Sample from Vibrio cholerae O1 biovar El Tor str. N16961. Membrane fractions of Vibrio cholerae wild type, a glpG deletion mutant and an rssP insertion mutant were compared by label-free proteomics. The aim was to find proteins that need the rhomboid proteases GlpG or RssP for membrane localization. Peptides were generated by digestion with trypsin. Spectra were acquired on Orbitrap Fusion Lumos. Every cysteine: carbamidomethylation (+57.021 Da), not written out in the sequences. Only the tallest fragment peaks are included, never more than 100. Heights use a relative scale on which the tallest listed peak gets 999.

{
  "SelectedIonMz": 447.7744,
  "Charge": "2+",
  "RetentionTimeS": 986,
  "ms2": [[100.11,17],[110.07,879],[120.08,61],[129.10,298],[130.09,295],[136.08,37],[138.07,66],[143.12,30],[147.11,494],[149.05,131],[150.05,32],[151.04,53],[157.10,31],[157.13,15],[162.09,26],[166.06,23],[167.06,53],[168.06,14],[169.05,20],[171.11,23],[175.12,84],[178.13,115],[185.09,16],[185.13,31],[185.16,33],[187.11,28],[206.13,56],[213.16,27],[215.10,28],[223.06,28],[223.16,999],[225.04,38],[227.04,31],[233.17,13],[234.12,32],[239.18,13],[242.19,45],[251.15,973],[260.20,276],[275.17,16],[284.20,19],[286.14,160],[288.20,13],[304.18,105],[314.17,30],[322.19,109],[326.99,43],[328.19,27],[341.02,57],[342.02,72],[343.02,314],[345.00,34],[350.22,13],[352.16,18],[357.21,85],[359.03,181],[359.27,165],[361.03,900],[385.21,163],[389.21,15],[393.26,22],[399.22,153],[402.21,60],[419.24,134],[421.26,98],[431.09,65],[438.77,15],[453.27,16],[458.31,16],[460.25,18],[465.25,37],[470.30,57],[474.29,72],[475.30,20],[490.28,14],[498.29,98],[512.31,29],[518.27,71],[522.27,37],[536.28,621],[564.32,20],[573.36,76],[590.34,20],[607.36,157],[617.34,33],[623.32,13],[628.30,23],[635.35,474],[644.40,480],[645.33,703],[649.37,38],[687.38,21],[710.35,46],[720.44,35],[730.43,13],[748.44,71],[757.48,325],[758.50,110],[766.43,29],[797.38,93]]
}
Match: HLAVDVLK
Probability correct: 0.99
Mods: none
Molecular formula: C41H71N11O11
Calculated monoisotopic mass: 893.5335 Da
Matched intensity: 64%
Bond coverage: 7 of 7
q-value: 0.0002
Taxon: Vibrio cholerae
Neutral mass: 893.534 Da
Order not fixed by the main ion series: none
Assignments: 110.07: imm H, 129.10: y1-H2O+, 130.09: y1-NH3+, 143.12: int(AV-CO), 147.11: y1+, 157.13: int(LA-CO), 171.11: int(AV), 185.13: int(LA), 185.16: int(VL-CO), 187.11: int(VD-CO), 213.16: int(VL), 215.10: int(VD), 223.16: a2+, 242.19: y2-H2O+, 251.15: b2+, 260.20: y2+, 284.20: int(LAV), 286.14: int(AVD), 304.18: b3-H2O+, 314.17: int(VDV), 322.19: b3+, 328.19: int(DVL), 359.27: y3+, 385.21: int(AVDV), 393.26: a4+, 399.22: int(LAVD), 421.26: b4+, 438.77: precursor-H2O++, 474.29: y4+, 518.27: b5-H2O+, 536.28: b5+, 573.36: y5+, 607.36: a6+, 617.34: b6-H2O+, 635.35: b6+, 644.40: y6+, 720.44: a7+, 730.43: b7-H2O+, 748.44: b7+, 757.48: y7+